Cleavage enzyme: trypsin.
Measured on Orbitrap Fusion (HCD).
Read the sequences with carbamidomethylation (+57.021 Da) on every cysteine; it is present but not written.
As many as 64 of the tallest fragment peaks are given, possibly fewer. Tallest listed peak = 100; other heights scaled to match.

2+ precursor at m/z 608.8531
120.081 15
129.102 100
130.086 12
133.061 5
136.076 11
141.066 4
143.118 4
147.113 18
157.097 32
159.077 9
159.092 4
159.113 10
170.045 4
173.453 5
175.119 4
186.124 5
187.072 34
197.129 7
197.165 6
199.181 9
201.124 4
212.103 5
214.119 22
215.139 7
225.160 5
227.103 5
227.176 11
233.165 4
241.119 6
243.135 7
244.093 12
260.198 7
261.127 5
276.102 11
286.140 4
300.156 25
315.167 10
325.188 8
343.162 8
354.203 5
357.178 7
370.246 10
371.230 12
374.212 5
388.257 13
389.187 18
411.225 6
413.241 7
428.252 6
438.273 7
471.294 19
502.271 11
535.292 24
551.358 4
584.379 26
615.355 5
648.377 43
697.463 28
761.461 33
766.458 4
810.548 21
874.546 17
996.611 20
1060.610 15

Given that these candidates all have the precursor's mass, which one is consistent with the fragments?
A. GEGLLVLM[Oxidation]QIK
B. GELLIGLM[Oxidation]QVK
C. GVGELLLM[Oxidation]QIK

C, peptide GVGELLLM[Oxidation]QIK. b and y ions matched: 8 for A, 4 for B and 11 for C.

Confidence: high
Identified fragments: a2 129.10, y1-17 130.09, y1 147.11, b2 157.10, int GE-28 159.08, a3 186.12, int GE 187.07, int LL-28 199.18, b3 214.12, int EL-28 215.14, int LL 227.18, int EL 243.14, y2 260.20, int LM[Oxidation] 261.13, int M[Oxidation]Q 276.10, int VGE 286.14, int GEL 300.16, a4 315.17, b4 343.16, y3-18 370.25, y3-17 371.23, int LLM[Oxidation] 374.21, y3 388.26, int LM[Oxidation]Q 389.19, int GELL 413.24, y4-64 471.29, int LLM[Oxidation]Q 502.27, y4 535.29, y5-64 584.38, y5 648.38, y6-64 697.46, y6 761.46, y7-64 810.55, y7 874.55, y9-64 996.61, y9 1060.61